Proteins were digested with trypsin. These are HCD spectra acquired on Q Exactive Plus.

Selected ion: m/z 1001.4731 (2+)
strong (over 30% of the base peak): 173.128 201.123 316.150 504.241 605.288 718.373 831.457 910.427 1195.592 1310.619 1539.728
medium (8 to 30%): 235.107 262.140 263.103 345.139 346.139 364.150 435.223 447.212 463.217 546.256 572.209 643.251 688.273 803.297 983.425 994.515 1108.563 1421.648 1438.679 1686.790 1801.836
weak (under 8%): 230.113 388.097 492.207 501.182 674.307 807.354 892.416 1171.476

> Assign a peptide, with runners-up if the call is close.
TVDFTQDSNYLLTGGQDK - 0.99

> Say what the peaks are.
173.128,a2
201.123,b2
230.113,int TQ
235.107,int DF-CO
262.140,y2
263.103,int DF
316.150,b3
345.139,int TQD
346.139,int DFT-H2O
364.150,int DFT
435.223,a4
463.217,b4
492.207,int DFTQ
504.241,y5
546.256,b5-H2O
605.288,y6
674.307,b6-H2O
718.373,y7
807.354,b7
831.457,y8
892.416,y16-H2O²⁺
994.515,y9
1108.563,y10
1195.592,y11
1310.619,y12
1421.648,y13-NH3
1438.679,y13
1539.728,y14
1686.790,y15
1801.836,y16

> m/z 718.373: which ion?
The m/z 718.373 peak is y7, meaning the last 7 residues (LTGGQDK), charge 1+.